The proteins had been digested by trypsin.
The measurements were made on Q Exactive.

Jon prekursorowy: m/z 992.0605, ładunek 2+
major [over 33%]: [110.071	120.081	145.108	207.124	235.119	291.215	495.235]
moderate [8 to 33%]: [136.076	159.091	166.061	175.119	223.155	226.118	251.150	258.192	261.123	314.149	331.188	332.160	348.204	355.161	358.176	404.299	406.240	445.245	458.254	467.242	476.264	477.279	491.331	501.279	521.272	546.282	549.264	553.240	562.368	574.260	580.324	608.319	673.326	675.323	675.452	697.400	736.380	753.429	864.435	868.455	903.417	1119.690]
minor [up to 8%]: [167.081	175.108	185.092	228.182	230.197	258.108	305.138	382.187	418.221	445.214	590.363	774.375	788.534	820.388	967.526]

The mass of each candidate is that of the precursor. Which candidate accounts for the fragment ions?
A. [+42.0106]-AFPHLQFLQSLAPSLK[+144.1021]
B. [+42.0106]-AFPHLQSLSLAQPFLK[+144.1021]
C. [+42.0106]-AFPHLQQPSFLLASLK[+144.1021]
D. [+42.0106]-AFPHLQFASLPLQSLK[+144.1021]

It is C, [+42.0106]-AFPHLQQPSFLLASLK[+144.1021]. In terms of matched b and y ions, the counts are 8 for A, 7 for B, 13 for C and 8 for D.

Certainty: confident
Fragment matches: 291.215 is y1 | 404.299 is y2 | 491.331 is y3 | 562.368 is y4 | 675.452 is y5 | 788.534 is y6 | 1119.690 is y9 | 261.123 is b2 | 358.176 is b3 | 495.235 is b4 | 608.319 is b5 | 736.380 is b6 | 864.435 is b7 | 467.242 is a4 | 580.324 is a5 | 314.149 is internal PSF-H2O | 332.160 is internal PSF | 348.204 is internal PHL | 382.187 is internal FPH | 445.245 is internal PSFL | 476.264 is internal PHLQ | 110.071 is imm. H | 120.081 is imm. F | 145.108 is whole tag